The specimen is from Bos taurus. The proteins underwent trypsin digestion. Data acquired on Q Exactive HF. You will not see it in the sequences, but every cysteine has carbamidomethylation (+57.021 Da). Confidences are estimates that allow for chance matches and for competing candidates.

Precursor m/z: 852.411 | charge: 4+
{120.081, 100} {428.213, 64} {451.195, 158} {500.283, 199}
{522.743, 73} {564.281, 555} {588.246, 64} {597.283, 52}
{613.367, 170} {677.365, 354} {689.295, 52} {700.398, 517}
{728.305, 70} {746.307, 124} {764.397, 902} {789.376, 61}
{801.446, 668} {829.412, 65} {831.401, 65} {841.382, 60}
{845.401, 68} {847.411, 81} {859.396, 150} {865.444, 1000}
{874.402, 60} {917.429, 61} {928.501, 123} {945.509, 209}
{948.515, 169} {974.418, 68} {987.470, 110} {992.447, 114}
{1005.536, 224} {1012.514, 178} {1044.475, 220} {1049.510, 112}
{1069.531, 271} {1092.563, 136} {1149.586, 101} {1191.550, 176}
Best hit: LADQCTGLQGFLVFHSFGGGTGSGFTSLLM(ox)ER (confidence 0.90)
Monoisotopic mass: 3405.6122 Da | Share of listed intensity explained: 86% | Bond coverage: 15 of 31 | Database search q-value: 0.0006 | Measured neutral mass: 3405.615 Da | Stretches of unproven order: L1-Q4, L12-S23, M30-R32
Explained peaks: 451.195 is y3 | 564.281 is y4 | 677.365 is y5 | 764.397 is y6 | 865.444 is y7 | 1012.514 is y8 | 1069.531 is y9 | 428.213 is b4 | 588.246 is b5 | 689.295 is b6 | 746.307 is b7 | 859.396 is b8 | 987.470 is b9 | 1044.475 is b10 | 1191.550 is b11 | 500.283 is y4-CH4SO | 613.367 is y5-CH4SO | 700.398 is y6-CH4SO | 801.446 is y7-CH4SO | 948.515 is y8-CH4SO | 1005.536 is y9-CH4SO | 1092.563 is y10-CH4SO | 1149.586 is y11-CH4SO | 728.305 is b7-H2O | 841.382 is b8-H2O | 831.401 is a8 | 120.081 is imm(F)